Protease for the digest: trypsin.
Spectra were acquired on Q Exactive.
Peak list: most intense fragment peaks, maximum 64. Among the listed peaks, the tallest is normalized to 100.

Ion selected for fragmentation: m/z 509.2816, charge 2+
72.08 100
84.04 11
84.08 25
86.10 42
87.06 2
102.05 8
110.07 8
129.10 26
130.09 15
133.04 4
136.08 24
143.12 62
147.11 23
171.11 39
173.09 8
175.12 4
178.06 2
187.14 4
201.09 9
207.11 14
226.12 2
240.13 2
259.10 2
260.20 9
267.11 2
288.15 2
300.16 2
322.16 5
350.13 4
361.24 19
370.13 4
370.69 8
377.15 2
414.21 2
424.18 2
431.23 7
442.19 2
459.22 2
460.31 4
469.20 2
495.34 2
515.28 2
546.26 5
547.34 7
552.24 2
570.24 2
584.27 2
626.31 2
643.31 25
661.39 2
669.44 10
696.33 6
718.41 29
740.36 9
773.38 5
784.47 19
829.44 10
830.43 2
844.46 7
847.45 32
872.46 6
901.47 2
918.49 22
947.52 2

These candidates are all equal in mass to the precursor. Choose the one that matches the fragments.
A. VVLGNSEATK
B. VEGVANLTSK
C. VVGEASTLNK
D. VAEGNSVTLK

Candidate D.

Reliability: 99%
Peaks accounted for:
72.08,V immonium
143.12,a_2
86.10,L/I immonium
171.11,b_2
847.45,y_8
718.41,y_7
129.10,y_1-H2O
84.08,K-NH3 immonium
147.11,y_1
918.49,y_9
361.24,y_3
130.09,y_1-NH3
84.04,E-H2O immonium
829.44,y_8-H2O
740.36,b_8-H2O
260.20,y_2
201.09,internal-AE
102.05,E immonium
173.09,internal-AE-CO
547.34,y_5
460.31,y_4
87.06,N immonium
259.10,internal-GNS
661.39,y_6
288.15,internal-SVT
300.16,b_3